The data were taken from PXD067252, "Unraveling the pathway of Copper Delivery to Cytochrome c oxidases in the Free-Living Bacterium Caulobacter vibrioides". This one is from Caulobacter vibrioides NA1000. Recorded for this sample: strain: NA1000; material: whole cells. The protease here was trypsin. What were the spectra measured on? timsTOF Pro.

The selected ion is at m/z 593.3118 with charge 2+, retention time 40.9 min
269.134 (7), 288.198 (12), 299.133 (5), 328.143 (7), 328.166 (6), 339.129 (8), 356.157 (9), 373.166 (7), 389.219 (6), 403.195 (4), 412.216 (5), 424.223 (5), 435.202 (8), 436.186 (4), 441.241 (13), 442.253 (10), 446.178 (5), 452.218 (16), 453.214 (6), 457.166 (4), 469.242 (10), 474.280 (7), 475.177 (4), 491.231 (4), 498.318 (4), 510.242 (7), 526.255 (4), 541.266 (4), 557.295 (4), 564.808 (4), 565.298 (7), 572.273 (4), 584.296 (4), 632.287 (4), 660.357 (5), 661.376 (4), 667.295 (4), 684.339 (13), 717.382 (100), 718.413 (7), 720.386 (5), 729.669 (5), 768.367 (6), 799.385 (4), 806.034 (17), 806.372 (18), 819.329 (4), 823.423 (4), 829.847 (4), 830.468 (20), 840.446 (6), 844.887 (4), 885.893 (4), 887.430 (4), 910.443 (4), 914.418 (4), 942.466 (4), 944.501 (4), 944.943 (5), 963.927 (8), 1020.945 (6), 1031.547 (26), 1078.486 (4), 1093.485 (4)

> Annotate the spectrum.
y2 (288.198); y3 (474.280); y4 (660.357); y5 (717.382); y6 (830.468); y7 (944.501); y8 (1031.547); y9(2+) (564.808); b4 (356.157); b5 (469.242); b6 (526.255); b4-NH3 (339.129); b5-NH3 (452.218); a5 (441.241); precursor-H2O(2+) (584.296); internal PSN (299.133); internal WW (373.166); internal PSNI (412.216)

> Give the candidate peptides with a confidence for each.
GPSNIGWWLR - secure

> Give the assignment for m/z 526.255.
For m/z 526.255, the assignment is b6: the first 6 residues (GPSNIG), charge 1+.

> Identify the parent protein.
FtsZ-localized protein C (fzlC, A0A0H3C3S1), residues 519 to 528.